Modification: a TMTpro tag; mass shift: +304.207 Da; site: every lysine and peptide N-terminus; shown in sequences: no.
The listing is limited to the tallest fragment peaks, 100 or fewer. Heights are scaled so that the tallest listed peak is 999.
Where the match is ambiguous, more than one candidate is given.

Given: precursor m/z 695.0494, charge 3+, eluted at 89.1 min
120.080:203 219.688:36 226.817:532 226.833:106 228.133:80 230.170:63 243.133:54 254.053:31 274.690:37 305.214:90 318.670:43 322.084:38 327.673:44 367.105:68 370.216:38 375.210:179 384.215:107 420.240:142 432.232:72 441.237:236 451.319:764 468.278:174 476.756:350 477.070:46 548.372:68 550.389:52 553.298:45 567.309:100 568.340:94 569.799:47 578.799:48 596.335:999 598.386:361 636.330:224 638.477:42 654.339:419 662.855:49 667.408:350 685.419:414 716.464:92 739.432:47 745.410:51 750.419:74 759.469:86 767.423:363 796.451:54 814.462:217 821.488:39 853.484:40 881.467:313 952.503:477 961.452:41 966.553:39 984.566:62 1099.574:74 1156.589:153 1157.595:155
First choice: DFSLNAFGLESFK
Est. probability: 99%
Close rivals: none
Modified residues: only the fixed ones | Bonds covered: 12 of 12 | Protein match: Fused isobutyryl-CoA mutase (icmF, Q6MLZ8) | Residues: 180-192 | Protein's organism: Bdellovibrio bacteriovorus | Precursor neutral mass: 2082.126 Da
Explained peaks:
451.319 y1
598.386 y2
685.419 y3
814.462 y4
984.566 y6
420.240 b1
567.309 b2
654.339 b3
767.423 b4
881.467 b5
952.503 b6
1099.574 b7
1156.589 b8
667.408 y3-H2O
796.451 y4-H2O
966.553 y6-H2O
636.330 b3-H2O
739.432 a4
228.133 internal-LN
243.133 internal-LE
120.080 F immonium
305.214 whole tag
1157.595 b8 M+1

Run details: Taxonomy: Bdellovibrio bacteriovorus HD100. Sample conditions: strain: HD100 and K-12 MG1655; material: cell pellet; genotype: wild type; medium: Ca/HEPES buffer. Protein digestion was performed with trypsin. These spectra were measured on Orbitrap Fusion Lumos.